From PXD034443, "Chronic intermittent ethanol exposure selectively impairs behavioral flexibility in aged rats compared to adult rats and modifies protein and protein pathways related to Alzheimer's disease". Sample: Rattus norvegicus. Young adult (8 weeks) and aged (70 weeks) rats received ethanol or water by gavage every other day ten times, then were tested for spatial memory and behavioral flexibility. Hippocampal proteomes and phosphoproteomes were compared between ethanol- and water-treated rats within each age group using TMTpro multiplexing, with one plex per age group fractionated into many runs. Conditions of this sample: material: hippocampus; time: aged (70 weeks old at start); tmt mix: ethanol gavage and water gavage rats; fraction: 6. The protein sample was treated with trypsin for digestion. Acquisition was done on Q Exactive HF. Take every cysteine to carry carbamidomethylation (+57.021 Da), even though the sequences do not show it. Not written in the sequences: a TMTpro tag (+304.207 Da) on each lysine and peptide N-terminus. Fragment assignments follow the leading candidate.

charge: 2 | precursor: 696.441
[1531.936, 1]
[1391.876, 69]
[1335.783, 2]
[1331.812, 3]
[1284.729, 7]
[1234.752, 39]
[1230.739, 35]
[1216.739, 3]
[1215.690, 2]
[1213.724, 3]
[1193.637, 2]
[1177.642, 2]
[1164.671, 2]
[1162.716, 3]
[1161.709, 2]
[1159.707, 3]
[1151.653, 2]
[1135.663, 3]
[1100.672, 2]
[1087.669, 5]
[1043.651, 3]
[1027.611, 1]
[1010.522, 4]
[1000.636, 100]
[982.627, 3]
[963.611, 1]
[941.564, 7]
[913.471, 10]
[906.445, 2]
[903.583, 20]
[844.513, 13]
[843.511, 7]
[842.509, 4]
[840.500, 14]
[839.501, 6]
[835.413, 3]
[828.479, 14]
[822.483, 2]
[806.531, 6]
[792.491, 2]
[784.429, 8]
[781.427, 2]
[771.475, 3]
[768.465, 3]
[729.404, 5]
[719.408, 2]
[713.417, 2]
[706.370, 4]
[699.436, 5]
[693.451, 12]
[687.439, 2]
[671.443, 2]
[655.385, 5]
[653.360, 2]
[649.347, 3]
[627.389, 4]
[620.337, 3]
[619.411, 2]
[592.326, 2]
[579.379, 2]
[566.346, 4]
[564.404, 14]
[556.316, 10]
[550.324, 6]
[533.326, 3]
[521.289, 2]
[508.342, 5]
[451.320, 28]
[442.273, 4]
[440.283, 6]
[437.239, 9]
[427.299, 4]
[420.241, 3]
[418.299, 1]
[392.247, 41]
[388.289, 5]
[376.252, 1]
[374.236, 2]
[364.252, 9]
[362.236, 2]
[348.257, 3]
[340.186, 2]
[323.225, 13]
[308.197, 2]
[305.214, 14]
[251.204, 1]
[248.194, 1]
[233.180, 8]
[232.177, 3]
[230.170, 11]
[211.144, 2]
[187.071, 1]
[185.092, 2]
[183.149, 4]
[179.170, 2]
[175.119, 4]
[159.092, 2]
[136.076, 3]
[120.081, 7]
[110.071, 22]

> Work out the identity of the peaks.
1000.636 -> y6; 1391.876 -> p; 392.247 -> b1; 451.320 -> y1; 903.583 -> y5; 305.214 -> cleaved tag; 564.404 -> y2; 828.479 -> b5; 693.451 -> y3; 364.252 -> a1; 437.239 -> internal-PPLE; 941.564 -> b6; 550.324 -> internal-PPLEI; 806.531 -> y4; 699.436 -> b4; 982.627 -> y6-H2O; 671.443 -> a4; 340.186 -> internal-PLE; 687.439 -> p-H2O^2; 308.197 -> internal-PPL

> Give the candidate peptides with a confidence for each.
{"SPPLEIK": "99%"}
Probably co-isolated: SEAGGEASGTTTVAVKPGLWTR/4 at m/z 696.63, with 175.119 -> y1; 521.289 -> b2; 592.326 -> b3; 649.347 -> b4; 706.370 -> b5; 729.404 -> y6; 835.413 -> b6; 906.445 -> b7; 1161.709 -> y7; 1331.812 -> y9; 1531.936 -> y11